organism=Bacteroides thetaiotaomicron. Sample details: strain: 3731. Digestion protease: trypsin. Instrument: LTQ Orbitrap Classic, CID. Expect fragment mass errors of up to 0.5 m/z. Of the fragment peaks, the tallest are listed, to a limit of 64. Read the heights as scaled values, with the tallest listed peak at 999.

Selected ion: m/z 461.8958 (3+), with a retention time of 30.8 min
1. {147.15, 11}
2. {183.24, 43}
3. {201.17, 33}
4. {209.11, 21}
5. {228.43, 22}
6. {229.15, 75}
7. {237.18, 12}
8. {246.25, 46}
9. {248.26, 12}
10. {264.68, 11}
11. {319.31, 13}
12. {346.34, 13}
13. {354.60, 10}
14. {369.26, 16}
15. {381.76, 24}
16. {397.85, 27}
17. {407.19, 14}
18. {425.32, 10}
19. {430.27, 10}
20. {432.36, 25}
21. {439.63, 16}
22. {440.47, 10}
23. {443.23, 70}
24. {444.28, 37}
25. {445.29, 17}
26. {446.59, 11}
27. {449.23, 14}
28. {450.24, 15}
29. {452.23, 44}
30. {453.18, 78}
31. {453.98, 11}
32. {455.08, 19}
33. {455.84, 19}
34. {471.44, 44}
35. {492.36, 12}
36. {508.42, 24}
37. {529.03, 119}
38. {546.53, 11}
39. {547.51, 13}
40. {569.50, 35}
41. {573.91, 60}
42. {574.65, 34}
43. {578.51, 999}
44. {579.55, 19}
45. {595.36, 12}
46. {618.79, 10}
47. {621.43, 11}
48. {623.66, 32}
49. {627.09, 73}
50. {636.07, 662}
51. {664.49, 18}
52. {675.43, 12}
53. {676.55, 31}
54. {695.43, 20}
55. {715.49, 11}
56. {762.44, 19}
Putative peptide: IDVDQHEDLATK - 0.99
Modified residues: none; Elemental formula: C58H94N16O23; Share of listed intensity explained: 67%; Backbone bonds with an ion: 6 of 11; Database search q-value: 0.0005; Measured neutral mass: 1382.666 Da
Fragment assignments: 201.17 (a2), 229.15 (b2), 432.36 (y4), 443.23 (b4), 471.44 (y8^2), 529.03 (y9^2), 578.51 (y10^2), 636.07 (y11^2), 676.55 (y6)